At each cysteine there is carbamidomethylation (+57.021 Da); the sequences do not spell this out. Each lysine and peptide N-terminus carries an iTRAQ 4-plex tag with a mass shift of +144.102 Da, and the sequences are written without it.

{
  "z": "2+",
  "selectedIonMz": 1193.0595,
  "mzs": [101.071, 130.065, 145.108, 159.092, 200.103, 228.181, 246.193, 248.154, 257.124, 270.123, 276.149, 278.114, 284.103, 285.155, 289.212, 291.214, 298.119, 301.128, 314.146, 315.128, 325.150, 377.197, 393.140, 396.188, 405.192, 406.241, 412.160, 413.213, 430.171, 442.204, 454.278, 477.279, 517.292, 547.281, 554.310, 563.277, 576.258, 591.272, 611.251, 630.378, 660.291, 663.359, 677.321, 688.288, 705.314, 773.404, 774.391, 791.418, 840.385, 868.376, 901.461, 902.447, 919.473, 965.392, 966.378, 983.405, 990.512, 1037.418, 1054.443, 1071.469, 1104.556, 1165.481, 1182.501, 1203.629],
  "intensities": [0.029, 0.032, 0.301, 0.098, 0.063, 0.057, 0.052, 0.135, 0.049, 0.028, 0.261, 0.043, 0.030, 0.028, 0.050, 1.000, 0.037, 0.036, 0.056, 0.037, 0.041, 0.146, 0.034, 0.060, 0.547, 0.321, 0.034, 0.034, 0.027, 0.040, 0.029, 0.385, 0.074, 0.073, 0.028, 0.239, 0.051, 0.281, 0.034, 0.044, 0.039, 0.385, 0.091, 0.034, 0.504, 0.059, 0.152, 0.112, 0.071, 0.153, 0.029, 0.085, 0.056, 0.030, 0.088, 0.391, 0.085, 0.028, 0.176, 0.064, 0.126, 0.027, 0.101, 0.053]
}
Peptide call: MEWNYDAQVNAQQWADK - almost certain, 99%
Modifications: only the fixed ones
Formula: C100[13C]6H153N27[15N]2O32S
Calculated mass: 2384.1099 Da
Mass error: -2.3 ppm
Intensity explained: 90%
Backbone bonds with an ion: 16 of 16
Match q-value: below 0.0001
Source protein: Cysteine-rich secretory protein 1 (Crisp1, Q03401)
Position in protein: 63-79
Protein's organism: Mus musculus
Measured neutral mass: 2384.104 Da
Order taken from the database: none
Peaks accounted for:
291.214: y1
406.241: y2
477.279: y3
663.359: y4
791.418: y5
919.473: y6
990.512: y7
1104.556: y8
1203.629: y9
276.149: b1
405.192: b2
591.272: b3
705.314: b4
868.376: b5
983.405: b6
1054.443: b7
1182.501: b8
773.404: y5-H2O
774.391: y5-NH3
901.461: y6-H2O
902.447: y6-NH3
688.288: b4-NH3
965.392: b6-H2O
966.378: b6-NH3
1037.418: b7-NH3
1165.481: b8-NH3
248.154: a1
377.197: a2
563.277: a3
677.321: a4
840.385: a5
200.103: internal-AQ
257.124: internal-QQ
278.114: internal-NY
285.155: internal-VNA
301.128: internal-WN
314.146: internal-NAQ
315.128: internal-DAQ
393.140: internal-NYD
412.160: internal-EWN-H2O
413.213: internal-AQVN
430.171: internal-EWN
442.204: internal-NAQQ
101.071: Imm-Q
159.092: Imm-W
145.108: whole tag

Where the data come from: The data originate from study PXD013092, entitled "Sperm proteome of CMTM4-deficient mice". The sample originates from Mus musculus. Experimental condition: material: sperm; itraq mix: Cmtm4 knockout and wild type. The enzyme used for digestion was trypsin. The mass spectrometer used for acquisition was Q Exactive.